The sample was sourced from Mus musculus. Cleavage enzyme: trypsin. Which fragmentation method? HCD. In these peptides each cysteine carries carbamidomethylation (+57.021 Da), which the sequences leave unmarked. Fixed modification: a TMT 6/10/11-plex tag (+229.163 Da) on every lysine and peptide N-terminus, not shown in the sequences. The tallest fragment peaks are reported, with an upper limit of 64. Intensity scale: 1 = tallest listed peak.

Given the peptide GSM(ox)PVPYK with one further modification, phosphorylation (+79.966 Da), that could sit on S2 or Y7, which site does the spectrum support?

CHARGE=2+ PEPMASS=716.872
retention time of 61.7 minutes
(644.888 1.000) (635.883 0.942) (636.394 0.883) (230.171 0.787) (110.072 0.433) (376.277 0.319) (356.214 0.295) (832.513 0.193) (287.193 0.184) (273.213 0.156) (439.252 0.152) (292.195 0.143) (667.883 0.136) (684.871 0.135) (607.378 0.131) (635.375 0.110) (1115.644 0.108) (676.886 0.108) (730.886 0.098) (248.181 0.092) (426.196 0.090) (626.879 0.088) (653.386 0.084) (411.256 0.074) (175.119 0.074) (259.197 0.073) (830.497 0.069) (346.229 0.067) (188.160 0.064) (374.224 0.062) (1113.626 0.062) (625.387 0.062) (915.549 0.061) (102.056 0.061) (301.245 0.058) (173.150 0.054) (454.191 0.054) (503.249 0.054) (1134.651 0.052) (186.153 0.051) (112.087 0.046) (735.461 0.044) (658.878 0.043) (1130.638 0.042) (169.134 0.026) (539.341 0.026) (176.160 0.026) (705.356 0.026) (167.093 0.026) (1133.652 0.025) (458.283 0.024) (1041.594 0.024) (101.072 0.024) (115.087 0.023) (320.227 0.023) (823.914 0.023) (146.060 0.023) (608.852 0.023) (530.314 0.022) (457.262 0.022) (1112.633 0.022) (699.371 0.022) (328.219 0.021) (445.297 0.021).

The observation of b2 at 454.191, y3 at 636.394 and y5 at 832.513 is consistent with S2 and inconsistent with Y7. With the modification at S2, the peptide reads GS(ph)M(ox)PVPYK.

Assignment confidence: 0.99
Fragment annotation:
- y1, 376.277
- y2, 539.341
- y3, 636.394
- y4, 735.461
- y5, 832.513
- b1, 287.193
- b2, 454.191
- y6-CH4SO, 915.549
- b2-H3PO4, 356.214
- b3-H3PO4, 503.249
- b5-H3PO4, 699.371
- a1, 259.197
- a2, 426.196
- prec-H3PO4²⁺, 667.883
- prec-CH4SO²⁺, 684.871
- cleaved tag, 230.171